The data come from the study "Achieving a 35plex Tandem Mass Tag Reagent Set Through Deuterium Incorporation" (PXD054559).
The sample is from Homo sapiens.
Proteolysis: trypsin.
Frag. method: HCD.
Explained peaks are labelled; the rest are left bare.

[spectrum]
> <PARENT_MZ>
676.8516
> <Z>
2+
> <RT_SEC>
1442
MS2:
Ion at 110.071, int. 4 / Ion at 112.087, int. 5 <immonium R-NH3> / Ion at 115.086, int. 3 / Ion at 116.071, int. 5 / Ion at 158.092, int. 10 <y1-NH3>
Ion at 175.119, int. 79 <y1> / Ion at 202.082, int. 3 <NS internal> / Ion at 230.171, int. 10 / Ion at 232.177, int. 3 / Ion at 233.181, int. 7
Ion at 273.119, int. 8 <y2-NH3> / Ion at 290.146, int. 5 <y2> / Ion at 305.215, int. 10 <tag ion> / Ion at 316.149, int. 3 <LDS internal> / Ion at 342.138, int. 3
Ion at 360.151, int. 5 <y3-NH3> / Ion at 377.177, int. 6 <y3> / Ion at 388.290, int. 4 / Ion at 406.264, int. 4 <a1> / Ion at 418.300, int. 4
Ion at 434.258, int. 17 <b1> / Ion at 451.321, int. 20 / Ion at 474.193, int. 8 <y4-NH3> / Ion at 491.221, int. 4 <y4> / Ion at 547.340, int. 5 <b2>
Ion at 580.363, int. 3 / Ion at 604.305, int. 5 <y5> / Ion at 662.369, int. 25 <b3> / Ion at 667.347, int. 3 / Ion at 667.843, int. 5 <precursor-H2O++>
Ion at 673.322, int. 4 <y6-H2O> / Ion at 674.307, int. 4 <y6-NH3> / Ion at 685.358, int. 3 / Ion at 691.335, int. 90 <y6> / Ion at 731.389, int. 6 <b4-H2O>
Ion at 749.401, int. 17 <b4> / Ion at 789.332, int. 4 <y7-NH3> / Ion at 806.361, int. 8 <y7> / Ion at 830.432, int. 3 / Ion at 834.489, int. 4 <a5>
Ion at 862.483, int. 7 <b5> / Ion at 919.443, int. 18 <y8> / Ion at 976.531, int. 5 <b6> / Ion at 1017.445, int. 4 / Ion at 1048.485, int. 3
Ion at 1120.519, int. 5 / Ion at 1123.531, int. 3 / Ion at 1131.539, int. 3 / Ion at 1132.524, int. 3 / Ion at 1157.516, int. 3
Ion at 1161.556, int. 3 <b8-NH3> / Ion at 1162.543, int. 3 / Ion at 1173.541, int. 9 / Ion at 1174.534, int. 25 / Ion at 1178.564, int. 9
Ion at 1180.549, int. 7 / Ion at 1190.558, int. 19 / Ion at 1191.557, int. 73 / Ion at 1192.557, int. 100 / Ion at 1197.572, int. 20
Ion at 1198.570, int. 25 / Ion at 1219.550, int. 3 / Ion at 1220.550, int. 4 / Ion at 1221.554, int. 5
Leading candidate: [TMTpro]-ELDSLNSDR
Assignment confidence: 0.99
Elemental formula: C49[13C]7H94N14[15N]2O22; Calculated mass: 1351.6904 Da; Matched intensity: 48%; Backbone bonds with an ion: 8 of 8; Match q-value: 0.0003; Measured neutral mass: 1351.689 Da